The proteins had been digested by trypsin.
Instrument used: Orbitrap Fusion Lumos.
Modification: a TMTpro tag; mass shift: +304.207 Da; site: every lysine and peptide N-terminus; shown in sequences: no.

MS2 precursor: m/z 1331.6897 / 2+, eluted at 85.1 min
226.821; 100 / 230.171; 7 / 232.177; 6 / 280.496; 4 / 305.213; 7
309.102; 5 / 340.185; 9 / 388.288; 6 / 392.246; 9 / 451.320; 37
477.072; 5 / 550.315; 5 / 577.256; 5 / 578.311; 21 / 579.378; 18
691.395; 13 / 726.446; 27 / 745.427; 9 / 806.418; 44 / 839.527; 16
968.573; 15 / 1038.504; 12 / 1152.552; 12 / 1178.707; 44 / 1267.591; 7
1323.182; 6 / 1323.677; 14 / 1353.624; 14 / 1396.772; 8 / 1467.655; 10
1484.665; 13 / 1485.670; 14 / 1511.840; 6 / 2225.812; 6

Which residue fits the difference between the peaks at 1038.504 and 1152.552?
Between the peaks lies a gap of 114.048, matching asparagine (N), for which the residue mass is 114.043.

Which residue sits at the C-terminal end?
K, lysine.

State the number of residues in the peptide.
Length: 18 residues.

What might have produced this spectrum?
SGEIDMTNNSMPIELFQK (near certain, 99%)

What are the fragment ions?
ion	m/z
whole tag	305.213
PIE internal	340.185
b1	392.246
y1	451.320
a3	550.315
b3	578.311
y2	579.378
b4	691.395
y3	726.446
b5	806.418
y4	839.527
y5	968.573
b7	1038.504
b8	1152.552
y7	1178.707
prec-NH3(2+)	1323.182
prec-NH3(2+) iso1	1323.677
b10	1353.624
y9	1396.772
b11-NH3	1467.655
b11	1484.665
b11 iso1	1485.670

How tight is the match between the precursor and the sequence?
Theoretical m/z 1331.6892; mass error +0.3 ppm.